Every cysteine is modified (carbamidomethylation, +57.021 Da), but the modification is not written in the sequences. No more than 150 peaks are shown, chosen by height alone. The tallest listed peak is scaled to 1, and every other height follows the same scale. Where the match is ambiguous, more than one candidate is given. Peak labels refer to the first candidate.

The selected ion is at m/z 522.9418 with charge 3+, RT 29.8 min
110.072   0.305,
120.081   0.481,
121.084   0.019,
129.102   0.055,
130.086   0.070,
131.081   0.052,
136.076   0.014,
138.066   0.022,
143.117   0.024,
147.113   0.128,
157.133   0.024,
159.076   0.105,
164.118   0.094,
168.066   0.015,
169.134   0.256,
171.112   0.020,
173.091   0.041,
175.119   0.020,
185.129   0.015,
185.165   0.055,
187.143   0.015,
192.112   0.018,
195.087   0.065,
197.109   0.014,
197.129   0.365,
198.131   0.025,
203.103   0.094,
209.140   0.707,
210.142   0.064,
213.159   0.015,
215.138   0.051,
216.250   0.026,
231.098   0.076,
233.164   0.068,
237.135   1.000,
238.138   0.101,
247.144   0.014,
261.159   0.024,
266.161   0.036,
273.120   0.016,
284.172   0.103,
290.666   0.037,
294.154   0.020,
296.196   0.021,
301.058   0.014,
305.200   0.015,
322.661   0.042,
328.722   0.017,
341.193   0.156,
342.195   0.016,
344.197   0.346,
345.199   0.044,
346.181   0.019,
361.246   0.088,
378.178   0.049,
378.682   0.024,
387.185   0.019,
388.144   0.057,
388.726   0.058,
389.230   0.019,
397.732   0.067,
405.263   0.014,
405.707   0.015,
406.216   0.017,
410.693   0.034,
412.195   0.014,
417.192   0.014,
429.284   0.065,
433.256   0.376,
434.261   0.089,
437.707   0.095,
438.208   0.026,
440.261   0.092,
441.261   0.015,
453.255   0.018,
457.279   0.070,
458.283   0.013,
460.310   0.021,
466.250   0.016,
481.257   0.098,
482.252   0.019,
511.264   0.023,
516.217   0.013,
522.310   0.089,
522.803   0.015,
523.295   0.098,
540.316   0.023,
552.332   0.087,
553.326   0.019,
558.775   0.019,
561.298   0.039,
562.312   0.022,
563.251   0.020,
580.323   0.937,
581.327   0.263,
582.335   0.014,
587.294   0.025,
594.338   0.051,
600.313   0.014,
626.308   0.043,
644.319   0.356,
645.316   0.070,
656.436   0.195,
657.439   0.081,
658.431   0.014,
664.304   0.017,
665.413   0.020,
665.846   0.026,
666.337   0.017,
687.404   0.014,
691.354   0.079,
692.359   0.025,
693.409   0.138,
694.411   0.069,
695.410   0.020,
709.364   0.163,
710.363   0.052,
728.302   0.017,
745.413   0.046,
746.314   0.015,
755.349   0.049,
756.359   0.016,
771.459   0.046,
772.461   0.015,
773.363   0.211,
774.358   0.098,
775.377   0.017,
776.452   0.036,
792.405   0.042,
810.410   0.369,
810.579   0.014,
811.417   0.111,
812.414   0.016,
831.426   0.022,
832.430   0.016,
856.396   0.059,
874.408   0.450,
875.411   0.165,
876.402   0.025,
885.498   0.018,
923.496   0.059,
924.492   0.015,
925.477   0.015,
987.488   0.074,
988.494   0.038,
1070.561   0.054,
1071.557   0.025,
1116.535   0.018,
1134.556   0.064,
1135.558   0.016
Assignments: 147.11 -> y(1) +K, 284.17 -> y(2) +H, 341.19 -> y(3) +G, 440.26 -> y(4) +V, 587.29 -> y(5) +M[Oxidation], 294.15 -> y(5)(2+), 644.32 -> y(6) +G, 322.66 -> y(6)(2+), 773.36 -> y(7) +E, 387.19 -> y(7)(2+), 874.41 -> y(8) +T, 437.71 -> y(8)(2+), 987.49 -> y(9) +I, 1134.56 -> y(10) +F, 665.85 -> y(12)(2+) +PV, 237.14 -> b(2) +HV, 433.26 -> b(4) +PV, 580.32 -> b(5) +F, 290.67 -> b(5)(2+), 693.41 -> b(6) +I, 397.73 -> b(7)(2+) +T, 923.50 -> b(8) +E, 129.10 -> y(1)-H2O, 130.09 -> y(1)-NH3, 266.16 -> y(2)-H2O, 523.30 -> y(5)-CH4SO, 709.36 -> y(7)-CH4SO, 755.35 -> y(7)-H2O, 378.18 -> y(7)-H2O(2+), 810.41 -> y(8)-CH4SO, 856.40 -> y(8)-H2O, 405.71 -> y(8)-CH4SO(2+), 1070.56 -> y(10)-CH4SO, 558.78 -> y(10)-H2O(2+), 562.31 -> b(5)-H2O, 776.45 -> b(7)-H2O, 388.73 -> b(7)-H2O(2+), 209.14 -> a(2), 405.26 -> a(4), 552.33 -> a(5), 665.41 -> a(6), 169.13 -> internal-VP-CO, 187.14 -> internal-IT-CO, 195.09 -> internal-GH, 197.13 -> internal-VP, 203.10 -> internal-TE-CO, 215.14 -> internal-IT, 231.10 -> internal-TE, 233.16 -> internal-FI-CO, 247.14 -> internal-VF, 261.16 -> internal-FI, 296.20 -> internal-VPV, 344.20 -> internal-PVF, 457.28 -> internal-PVFI, 110.07 -> imm H, 120.08 -> imm F, 121.08 -> imm F+i, 198.13 -> internal-VP+i, 210.14 -> a(2)+i, 238.14 -> b(2)+i, 342.20 -> y(3)+i, 345.20 -> internal-PVF+i, 378.68 -> y(7)-H2O(2+)+i, 389.23 -> b(7)-H2O(2+)+i, 434.26 -> b(4)+i, 438.21 -> y(8)(2+)+i, 441.26 -> y(4)+i, 458.28 -> internal-PVFI+i, 581.33 -> b(5)+i, 582.34 -> b(5)+2i, 694.41 -> b(6)+i, 695.41 -> b(6)+2i, 710.36 -> y(7)-CH4SO+i, 756.36 -> y(7)-H2O+i, 811.42 -> y(8)-CH4SO+i, 812.41 -> y(8)-CH4SO+2i, 875.41 -> y(8)+i, 924.49 -> b(8)+i, 988.49 -> y(9)+i, 1071.56 -> y(10)-CH4SO+i, 1135.56 -> y(10)+i
Best match: HVPVFITEGM[Oxidation]VGHK (near certain)
Modified residues: oxidation on M10
Formula: C71H111N19O19S
Calculated mass: 1565.8024 Da
Precursor error: +0.7 ppm
Matched intensity: 81%
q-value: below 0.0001
Source protein: Small ribosomal subunit protein uS19 (rpsS, Q0RRR7)
Residues: 57-70
Organism: Frankia alni
Observed mass: 1565.804 Da
Order taken from the database: H1-V2, P3-V4

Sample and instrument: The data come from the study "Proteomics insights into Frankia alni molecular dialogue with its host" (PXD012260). The sample was obtained from Frankia alni ACN14a. Sample conditions: strain: ACN14a. The peptides come from proteins digested with trypsin. Acquisition instrument: Q Exactive.